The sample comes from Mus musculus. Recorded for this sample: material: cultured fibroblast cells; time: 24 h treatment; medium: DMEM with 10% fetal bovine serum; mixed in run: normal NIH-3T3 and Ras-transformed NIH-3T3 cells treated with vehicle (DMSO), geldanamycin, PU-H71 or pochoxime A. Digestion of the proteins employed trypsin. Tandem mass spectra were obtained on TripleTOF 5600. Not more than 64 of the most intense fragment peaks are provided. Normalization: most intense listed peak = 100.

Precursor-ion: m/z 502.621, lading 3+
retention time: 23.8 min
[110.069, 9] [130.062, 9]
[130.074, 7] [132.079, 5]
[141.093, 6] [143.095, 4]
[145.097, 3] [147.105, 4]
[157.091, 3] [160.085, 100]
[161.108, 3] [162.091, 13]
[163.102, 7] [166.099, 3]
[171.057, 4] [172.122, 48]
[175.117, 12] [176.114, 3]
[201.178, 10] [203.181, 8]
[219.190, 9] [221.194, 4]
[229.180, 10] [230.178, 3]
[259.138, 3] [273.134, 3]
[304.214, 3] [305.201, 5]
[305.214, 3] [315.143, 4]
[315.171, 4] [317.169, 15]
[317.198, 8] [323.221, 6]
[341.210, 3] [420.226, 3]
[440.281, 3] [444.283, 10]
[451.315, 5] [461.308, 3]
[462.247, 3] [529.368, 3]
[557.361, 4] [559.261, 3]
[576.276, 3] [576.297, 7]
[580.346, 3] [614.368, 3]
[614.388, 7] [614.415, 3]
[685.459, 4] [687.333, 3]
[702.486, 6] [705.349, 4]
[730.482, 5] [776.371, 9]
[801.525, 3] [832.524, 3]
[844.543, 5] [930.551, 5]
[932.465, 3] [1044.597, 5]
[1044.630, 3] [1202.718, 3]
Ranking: {"[iTRAQ8plex]-RLGVAENWTR": "99%"}
Mods: an iTRAQ 8-plex tag on the N-terminus | Chemical formula: C59[13C]7H108N21[15N]O18 | Calculated monoisotopic mass: 1504.8417 Da | Backbone bonds with an ion: 7 of 9 | Source protein: Probable peptidyl-tRNA hydrolase (Ptrh1, Q8BW00) | Taxon: Mus musculus | Measured neutral mass: 1504.841 Da | Residues the ladder does not order: G3-V4, W8-T9
Peak assignments: {"130.074": "y2-NH3++", "175.117": "y1", "259.138": "y2-NH3", "305.214": "tag ion", "461.308": "b1", "462.247": "y3", "557.361": "b2-NH3", "559.261": "y4-NH3", "576.297": "y4", "614.388": "b3-NH3", "687.333": "y5-H2O", "702.486": "a4", "730.482": "b4", "776.371": "y6", "801.525": "b5", "930.551": "b6", "932.465": "y8", "1044.597": "b7"}